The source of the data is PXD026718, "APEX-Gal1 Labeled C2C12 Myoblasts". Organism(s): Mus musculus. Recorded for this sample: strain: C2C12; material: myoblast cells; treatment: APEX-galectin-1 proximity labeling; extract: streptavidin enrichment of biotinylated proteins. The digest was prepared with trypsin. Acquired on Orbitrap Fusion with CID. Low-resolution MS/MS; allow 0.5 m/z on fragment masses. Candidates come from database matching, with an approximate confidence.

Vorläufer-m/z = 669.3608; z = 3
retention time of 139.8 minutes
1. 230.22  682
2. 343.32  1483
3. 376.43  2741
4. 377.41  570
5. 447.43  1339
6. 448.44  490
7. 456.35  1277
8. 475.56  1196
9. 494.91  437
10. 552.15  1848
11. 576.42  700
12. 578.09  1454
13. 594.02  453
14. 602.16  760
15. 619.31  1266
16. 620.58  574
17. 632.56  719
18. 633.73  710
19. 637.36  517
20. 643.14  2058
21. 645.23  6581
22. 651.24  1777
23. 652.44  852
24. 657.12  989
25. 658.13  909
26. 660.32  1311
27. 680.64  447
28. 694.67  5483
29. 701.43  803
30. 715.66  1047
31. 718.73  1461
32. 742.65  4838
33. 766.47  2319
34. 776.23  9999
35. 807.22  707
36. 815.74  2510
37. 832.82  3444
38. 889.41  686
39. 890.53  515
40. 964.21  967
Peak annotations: y1+ (376.43), y2+ (475.56), y6++ (494.91), y7++ (552.15), y8++ (645.23), y9++ (694.67), y10++ (776.23), y11++ (832.82), y12++ (889.41), b2+ (230.22), b3+ (343.32), b4+ (456.35), b5+ (619.31), b6+ (718.73), b12++ (766.47), b6-NH3+ (701.43), b13-H2O++ (807.22), y1+ isotope (377.41)
Candidate: DNLLYVWNNYHVVK[+229.1629]
Estimated confidence: 0.99
Chemical formula: C92[13C]4H141N22[15N]O24
Precursor mass error: -0.9 ppm
Explained intensity: 62%
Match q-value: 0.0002
Residues whose order the peaks leave open: D1-N2, N9-V12